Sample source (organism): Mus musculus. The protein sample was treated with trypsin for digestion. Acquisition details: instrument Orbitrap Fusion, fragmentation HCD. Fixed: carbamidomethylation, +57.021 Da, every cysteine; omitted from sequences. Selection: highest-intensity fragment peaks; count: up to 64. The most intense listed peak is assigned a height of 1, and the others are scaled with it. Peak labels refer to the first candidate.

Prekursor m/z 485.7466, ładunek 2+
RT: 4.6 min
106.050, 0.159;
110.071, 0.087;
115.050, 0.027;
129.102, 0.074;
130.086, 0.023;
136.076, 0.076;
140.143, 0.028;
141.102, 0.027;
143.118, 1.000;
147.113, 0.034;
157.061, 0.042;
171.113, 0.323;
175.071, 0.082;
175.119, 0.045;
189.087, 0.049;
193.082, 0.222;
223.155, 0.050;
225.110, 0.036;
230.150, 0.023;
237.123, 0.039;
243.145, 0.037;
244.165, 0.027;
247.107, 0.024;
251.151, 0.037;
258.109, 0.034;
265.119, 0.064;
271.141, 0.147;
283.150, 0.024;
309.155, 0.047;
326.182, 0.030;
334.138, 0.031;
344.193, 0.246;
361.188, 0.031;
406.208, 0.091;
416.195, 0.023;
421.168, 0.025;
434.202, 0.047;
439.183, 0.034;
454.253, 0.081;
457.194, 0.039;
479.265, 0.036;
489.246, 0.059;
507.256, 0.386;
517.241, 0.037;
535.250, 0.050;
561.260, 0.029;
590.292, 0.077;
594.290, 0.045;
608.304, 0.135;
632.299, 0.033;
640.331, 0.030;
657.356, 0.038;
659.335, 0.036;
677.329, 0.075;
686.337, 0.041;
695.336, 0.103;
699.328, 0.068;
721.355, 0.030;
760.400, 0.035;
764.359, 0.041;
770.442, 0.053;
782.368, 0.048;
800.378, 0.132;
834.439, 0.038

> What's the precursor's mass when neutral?
It comes to 969.479 Da, via (m/z − 1.00728) × 2.

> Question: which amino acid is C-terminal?
That is serine (S).

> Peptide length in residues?
Its length is 8 residues.

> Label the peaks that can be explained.
y1 +S = 106.05, y2 +S = 193.08, y4 +YT = 457.19, y5 +K[GG] = 699.33, y6 +T = 800.38, b2 +AV = 171.11, y2-H2O = 175.07, y4-H2O = 439.18, y6-H2O = 782.37, b6-H2O = 760.40, a2 = 143.12, a3 = 244.17, TS internal = 189.09, YT-CO internal = 237.12, YT-H2O internal = 247.11, YT internal = 265.12, TK[GG]-H2O internal = 326.18, TK[GG] internal = 344.19, K[GG]Y internal = 406.21, TK[GG]Y-H2O internal = 489.25, TK[GG]Y internal = 507.26, K[GG]YTS internal = 594.29, TK[GG]YT internal = 608.30, imm. Y = 136.08

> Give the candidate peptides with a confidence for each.
AVTK[GG]YTSS
Probability correct: 99%

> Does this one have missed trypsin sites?
Missed sites: 0.

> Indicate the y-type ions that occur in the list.
y1, y2, y4, y5 and y6.

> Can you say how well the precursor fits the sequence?
Calculated m/z 485.7456 implies an error of +2.0 ppm.